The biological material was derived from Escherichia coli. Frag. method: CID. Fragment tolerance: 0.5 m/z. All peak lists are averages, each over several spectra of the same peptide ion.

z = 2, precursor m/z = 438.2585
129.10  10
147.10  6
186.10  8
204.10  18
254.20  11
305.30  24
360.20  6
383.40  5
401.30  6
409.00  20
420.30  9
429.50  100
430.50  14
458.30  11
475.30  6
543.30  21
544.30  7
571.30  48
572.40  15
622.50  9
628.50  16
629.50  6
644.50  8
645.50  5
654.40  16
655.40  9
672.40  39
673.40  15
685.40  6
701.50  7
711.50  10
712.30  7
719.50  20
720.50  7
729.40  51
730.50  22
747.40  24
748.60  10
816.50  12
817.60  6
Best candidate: RPFGITGK (confidence 99%)
Mods: none
Molecular formula: C40H66N12O10
Calculated monoisotopic mass: 874.5025 Da
Explained intensity: 72%
Cleavages seen: 7 of 7
From protein: Uronate isomerase (uxaC, P0A8G3)
Location: 110-117
Organism: Escherichia coli
Stretches of unproven order: none
Explained peaks:
| m/z | ion |
|---|---|
| 129.10 | a1 or y1-18 |
| 147.10 | y1 |
| 186.10 | y2-18 |
| 204.10 | y2 |
| 254.20 | b2 |
| 305.30 | y3 |
| 360.20 | y7^2 |
| 383.40 | b3-18 |
| 429.50 | parent-18^2 |
| 458.30 | b4 |
| 475.30 | y5 |
| 571.30 | b5 |
| 572.40 | b5+i |
| 622.50 | y6 |
| 644.50 | a6 |
| 654.40 | b6-18 |
| 672.40 | b6 |
| 673.40 | b6+i |
| 711.50 | b7-18 |
| 719.50 | y7 |
| 720.50 | y7+i |
| 729.40 | b7 |
| 730.50 | b7+i |